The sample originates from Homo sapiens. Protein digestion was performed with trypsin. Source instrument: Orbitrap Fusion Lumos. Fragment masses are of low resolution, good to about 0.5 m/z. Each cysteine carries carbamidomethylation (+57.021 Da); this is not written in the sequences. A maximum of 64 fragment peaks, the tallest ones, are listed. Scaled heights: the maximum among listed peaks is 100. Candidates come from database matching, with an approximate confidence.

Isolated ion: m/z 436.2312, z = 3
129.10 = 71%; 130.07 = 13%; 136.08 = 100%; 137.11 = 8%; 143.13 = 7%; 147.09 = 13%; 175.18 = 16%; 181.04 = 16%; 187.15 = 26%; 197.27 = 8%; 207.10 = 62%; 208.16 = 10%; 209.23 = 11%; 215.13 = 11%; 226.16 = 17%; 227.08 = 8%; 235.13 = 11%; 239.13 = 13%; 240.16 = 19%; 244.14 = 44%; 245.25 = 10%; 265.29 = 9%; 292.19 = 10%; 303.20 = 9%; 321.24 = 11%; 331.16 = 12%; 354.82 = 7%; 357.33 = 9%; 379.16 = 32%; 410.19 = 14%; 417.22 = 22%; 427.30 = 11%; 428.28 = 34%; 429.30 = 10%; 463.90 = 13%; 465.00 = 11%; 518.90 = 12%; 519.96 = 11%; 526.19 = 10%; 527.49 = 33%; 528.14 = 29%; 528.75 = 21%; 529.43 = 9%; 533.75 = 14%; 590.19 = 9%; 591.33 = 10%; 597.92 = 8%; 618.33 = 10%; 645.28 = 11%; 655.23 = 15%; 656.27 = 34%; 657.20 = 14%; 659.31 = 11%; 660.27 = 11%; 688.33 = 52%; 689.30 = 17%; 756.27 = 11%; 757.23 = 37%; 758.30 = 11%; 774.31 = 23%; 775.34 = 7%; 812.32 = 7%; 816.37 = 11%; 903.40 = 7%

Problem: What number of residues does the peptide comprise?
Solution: Residue count: 11.

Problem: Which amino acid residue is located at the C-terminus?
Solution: K, lysine.

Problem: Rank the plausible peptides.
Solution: AYQQKPYPSPK
Estimated confidence: 0.99

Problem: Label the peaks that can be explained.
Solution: 129.10: y1-H2O, 136.08: imm. Y, 147.09: y1, 207.10: a2, 226.16: y2-H2O, 235.13: b2, 244.14: y2, 331.16: y3, 410.19: y4-H2O, 428.28: y4, 429.30: y4 isotope, 591.33: y5, 618.33: y10(2+), 688.33: y6, 689.30: y6 isotope, 816.37: y7

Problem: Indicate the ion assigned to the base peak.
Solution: Identity of m/z 136.08: imm. Y - the immonium ion of tyrosine.

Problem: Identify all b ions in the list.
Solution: b2.

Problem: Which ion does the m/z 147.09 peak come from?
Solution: The m/z 147.09 peak is y1, meaning the last residue (K), charge 1+.

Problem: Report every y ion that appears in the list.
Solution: y1, y2, y3, y4, y5, y6, y7 and y10.